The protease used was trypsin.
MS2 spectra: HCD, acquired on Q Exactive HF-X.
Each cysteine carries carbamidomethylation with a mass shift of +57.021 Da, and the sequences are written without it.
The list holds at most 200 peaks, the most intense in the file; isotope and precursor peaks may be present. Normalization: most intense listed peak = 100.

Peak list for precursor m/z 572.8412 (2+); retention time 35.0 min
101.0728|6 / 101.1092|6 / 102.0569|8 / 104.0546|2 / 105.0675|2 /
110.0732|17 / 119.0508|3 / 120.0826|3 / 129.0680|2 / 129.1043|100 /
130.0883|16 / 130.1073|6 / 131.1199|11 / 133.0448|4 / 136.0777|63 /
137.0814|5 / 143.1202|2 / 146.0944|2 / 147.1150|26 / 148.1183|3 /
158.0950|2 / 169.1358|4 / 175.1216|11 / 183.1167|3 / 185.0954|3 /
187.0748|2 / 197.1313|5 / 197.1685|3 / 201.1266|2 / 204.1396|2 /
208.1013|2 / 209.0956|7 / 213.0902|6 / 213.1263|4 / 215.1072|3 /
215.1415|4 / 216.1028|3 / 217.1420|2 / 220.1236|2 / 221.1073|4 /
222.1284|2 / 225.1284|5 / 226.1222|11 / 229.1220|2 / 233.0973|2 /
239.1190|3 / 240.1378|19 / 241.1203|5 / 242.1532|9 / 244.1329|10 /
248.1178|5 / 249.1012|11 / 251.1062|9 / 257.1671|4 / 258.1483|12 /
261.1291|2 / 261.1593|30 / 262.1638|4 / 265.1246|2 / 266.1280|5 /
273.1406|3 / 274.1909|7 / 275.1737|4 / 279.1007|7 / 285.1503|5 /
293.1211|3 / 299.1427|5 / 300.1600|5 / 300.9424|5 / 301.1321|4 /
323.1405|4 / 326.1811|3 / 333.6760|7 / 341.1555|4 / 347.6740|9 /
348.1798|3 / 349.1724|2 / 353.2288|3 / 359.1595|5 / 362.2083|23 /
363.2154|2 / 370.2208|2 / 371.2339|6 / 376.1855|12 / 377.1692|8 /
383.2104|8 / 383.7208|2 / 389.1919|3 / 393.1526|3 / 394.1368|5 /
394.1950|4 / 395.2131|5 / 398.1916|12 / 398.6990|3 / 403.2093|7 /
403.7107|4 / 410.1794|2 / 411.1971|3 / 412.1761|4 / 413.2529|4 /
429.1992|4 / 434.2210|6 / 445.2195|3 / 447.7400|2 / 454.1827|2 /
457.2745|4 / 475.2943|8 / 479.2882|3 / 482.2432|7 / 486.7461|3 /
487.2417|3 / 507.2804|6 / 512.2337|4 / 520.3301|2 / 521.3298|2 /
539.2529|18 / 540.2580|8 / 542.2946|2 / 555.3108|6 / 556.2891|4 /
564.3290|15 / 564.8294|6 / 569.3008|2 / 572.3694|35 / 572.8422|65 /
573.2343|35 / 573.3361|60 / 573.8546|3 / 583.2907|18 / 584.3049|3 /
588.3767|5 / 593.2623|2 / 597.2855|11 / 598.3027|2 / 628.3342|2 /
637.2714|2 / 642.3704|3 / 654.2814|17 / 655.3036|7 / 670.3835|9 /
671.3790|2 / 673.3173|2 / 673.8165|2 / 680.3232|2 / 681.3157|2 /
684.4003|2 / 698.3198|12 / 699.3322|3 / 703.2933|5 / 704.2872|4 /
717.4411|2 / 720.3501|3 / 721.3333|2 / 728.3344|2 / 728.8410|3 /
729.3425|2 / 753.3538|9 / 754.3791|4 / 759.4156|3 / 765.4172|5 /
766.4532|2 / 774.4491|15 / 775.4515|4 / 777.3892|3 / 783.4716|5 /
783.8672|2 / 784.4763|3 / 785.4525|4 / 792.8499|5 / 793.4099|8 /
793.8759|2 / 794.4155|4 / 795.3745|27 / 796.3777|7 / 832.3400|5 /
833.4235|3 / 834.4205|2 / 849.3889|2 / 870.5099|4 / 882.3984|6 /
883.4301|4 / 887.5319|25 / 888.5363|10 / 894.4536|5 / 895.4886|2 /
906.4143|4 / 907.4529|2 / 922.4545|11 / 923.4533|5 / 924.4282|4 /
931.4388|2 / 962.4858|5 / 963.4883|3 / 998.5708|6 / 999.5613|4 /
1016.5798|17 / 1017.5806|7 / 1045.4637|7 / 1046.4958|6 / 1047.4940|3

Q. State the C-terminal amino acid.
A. The residue is lysine (K).

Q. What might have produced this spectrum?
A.
- KELGEIISQK (99%)

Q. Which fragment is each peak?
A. y1 147.12; y2 275.17; y3 362.21; y4 475.29; y5 588.38; y7 774.45; y8 887.53; y9 1016.58; b2 258.15; b3 371.23; b6 670.38; b7 783.47; b8 870.51; b9 998.57; y1-H2O 129.10; y1-NH3 130.09; y9-NH3 999.56; b2-H2O 240.14; b2-NH3 241.12; b3-H2O 353.23; b7-NH3 766.45; b7-NH3^2 383.72; a1 101.11; precursor-NH3^2 564.33; precursor^2 572.84; int. ELG 300.16; imm. Q 101.07; imm. E 102.06; y1-H2O iso1 130.11; y1 iso1 148.12; y3 iso1 363.22; precursor-NH3^2 iso1 564.83; y7 iso1 775.45; b7 iso1 784.48; y8 iso1 888.54; y9 iso1 1017.58
Probable co-eluting peptide: YNRYPVEPDTSGYR (3+), giving y1 175.12; b3 434.22; y4 482.24; y5 583.29; b4 597.29; y6 698.32; b6 793.41; y7 795.37; b7 922.45